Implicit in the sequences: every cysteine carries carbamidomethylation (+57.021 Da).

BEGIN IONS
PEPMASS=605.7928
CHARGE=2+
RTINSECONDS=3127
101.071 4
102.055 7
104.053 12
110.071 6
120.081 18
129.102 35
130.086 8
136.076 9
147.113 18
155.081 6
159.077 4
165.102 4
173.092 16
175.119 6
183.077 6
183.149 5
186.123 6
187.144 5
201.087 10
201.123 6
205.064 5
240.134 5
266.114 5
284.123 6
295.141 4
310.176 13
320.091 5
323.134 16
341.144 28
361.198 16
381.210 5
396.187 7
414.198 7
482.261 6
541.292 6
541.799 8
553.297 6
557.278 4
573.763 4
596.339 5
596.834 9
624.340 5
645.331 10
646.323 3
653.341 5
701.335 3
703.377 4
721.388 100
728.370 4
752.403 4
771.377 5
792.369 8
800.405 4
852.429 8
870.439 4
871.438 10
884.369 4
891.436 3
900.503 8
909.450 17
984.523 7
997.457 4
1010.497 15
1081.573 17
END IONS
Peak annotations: 102.055 a1, 104.053 M immonium, 120.081 F immonium, 129.102 y1-H2O, 130.086 y1-NH3, 147.113 y1, 159.077 internal TG, 173.092 a2, 183.077 b2-H2O, 201.087 b2, 240.134 internal PAA, 284.123 b3-H2O, 341.144 b4-H2O, 361.198 y7 2+, 381.210 y3, 482.261 y4, 553.297 y5, 624.340 y6, 703.377 y7-H2O, 721.388 y7, 852.429 y8, 891.436 y9-H2O, 909.450 y9, 1010.497 y10
Call: EATGMPAATSFK [confident]
Theoretical neutral mass: 1209.5700 Da | Explained intensity: 58% | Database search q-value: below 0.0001 | Residues whose order the peaks leave open: E1-A2, S10-F11

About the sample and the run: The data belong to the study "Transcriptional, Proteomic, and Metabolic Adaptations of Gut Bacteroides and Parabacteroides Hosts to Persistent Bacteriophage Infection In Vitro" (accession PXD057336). Cleavage enzyme: trypsin. The spectra come from Orbitrap Exploris 480, and fragmentation was by HCD.